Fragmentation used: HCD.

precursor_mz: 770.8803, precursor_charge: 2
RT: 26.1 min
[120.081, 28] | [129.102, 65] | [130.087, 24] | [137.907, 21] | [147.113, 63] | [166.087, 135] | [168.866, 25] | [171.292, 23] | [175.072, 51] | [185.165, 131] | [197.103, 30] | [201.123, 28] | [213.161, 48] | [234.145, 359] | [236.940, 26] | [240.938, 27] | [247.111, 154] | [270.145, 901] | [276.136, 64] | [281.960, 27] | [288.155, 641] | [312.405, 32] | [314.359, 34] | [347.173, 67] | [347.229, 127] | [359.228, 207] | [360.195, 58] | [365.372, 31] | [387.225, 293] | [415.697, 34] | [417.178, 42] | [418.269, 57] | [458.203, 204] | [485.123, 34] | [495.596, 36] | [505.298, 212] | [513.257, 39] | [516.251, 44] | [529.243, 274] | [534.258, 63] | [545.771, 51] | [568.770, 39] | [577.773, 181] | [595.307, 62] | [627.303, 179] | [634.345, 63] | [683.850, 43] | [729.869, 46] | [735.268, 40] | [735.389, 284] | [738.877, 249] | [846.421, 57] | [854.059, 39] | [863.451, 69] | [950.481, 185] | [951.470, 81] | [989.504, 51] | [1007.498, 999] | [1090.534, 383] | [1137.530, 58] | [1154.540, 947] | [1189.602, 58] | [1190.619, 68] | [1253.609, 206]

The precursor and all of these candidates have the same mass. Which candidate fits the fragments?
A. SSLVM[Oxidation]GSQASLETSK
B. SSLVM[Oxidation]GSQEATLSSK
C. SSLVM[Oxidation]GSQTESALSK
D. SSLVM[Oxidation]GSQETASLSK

C, that is, SSLVM[Oxidation]GSQTESALSK.

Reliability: very high
Ion assignments:
147.11 → y(1)+
234.15 → y(2)+
347.23 → y(3)+
418.27 → y(4)+
505.30 → y(5)+
634.35 → y(6)+
735.39 → y(7)+
863.45 → y(8)+
950.48 → y(9)+
1007.50 → y(10)+
1154.54 → y(11)+
577.77 → y(11)++
1253.61 → y(12)+
627.30 → y(12)++
683.85 → y(13)++
175.07 → b(2)+
288.16 → b(3)+
387.23 → b(4)+
534.26 → b(5)+
129.10 → y(1)-H2O+
130.09 → y(1)-NH3+
846.42 → y(8)-NH3+
1090.53 → y(11)-CH4SO+
545.77 → y(11)-CH4SO++
568.77 → y(11)-H2O++
1189.60 → y(12)-CH4SO+
595.31 → y(12)-CH4SO++
270.15 → b(3)-H2O+
516.25 → b(5)-H2O+
359.23 → a(4)+
738.88 → prec-CH4SO++
185.17 → internal LV-CO
201.12 → internal SL
213.16 → internal LV
247.11 → internal VM[Oxidation]
360.20 → internal LVM[Oxidation]